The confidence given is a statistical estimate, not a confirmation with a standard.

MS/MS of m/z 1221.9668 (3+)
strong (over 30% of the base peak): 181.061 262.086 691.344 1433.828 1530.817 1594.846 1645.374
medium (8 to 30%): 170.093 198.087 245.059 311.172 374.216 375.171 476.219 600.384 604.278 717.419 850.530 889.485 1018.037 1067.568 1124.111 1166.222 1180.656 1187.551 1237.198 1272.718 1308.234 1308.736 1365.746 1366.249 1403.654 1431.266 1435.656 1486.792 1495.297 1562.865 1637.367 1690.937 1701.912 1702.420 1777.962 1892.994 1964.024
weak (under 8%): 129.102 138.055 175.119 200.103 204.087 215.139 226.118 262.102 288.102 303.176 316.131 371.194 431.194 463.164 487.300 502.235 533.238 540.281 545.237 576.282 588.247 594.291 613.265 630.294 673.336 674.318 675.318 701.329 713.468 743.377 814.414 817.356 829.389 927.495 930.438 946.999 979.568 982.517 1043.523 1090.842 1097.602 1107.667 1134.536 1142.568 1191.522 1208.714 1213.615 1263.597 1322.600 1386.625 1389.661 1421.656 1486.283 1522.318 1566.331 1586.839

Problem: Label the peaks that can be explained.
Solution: {"175.119": "y1 +R", "303.176": "y2 +Q", "374.216": "y3 +A", "487.300": "y4 +L", "600.384": "y5 +L", "713.468": "y6 +L", "850.530": "y7 +H", "979.568": "y8 +E", "1107.667": "y9 +K", "1208.714": "y10 +T", "1433.828": "y12 +PQ", "717.419": "y12++", "1562.865": "y13 +E", "1690.937": "y15 +GA", "1777.962": "y16 +S", "889.485": "y16++", "1892.994": "y17 +D", "946.999": "y17++", "1964.024": "y18 +A", "982.517": "y18++", "1018.037": "y19++ +A", "1067.568": "y20++ +V", "1124.111": "y21++ +L", "1180.656": "y22++ +L", "1237.198": "y23++ +I", "1272.718": "y24++ +A", "1308.234": "y25++ +A", "1365.746": "y26++ +D", "1431.266": "y27++ +M", "1495.297": "y28++ +Q", "1566.331": "y30++ +AA", "1594.846": "y31++ +G", "1645.374": "y32++ +T", "1701.912": "y33++ +I", "262.086": "b2 +NM(+15.99)", "375.171": "b3 +I", "476.219": "b4 +T", "533.238": "b5 +G", "604.278": "b6 +A", "675.318": "b7 +A", "1191.522": "b12", "1486.283": "y28-H2O++", "1486.792": "y28-NH3++", "198.087": "b2-CH4SO", "245.059": "b2-NH3", "311.172": "b3-CH4SO", "540.281": "b6-CH4SO", "576.282": "a6", "200.103": "int. AQ", "215.139": "int. IT", "226.118": "int. PQ", "371.194": "int. DAAI", "1308.736": "y25++ isotope", "1366.249": "y26++ isotope", "1702.420": "y33++ isotope"}

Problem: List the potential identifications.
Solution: NM(+15.99)ITGAAQMDAAILLVAADSGAEPQTKEHLLLAQR (99%)

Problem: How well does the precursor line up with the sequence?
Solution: Expected m/z 1221.9659; deviation +0.7 ppm.

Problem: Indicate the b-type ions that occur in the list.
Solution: b2, b3, b4, b5, b6, b7 and b12.

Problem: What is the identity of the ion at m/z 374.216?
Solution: It is y3 at m/z 374.216: the last 3 residues (AQR), charge 1+.

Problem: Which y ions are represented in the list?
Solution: y1, y2, y3, y4, y5, y6, y7, y8, y9, y10, y12, y13, y15, y16, y17, y18, y19, y20, y21, y22, y23, y24, y25, y26, y27, y28, y30, y31, y32 and y33.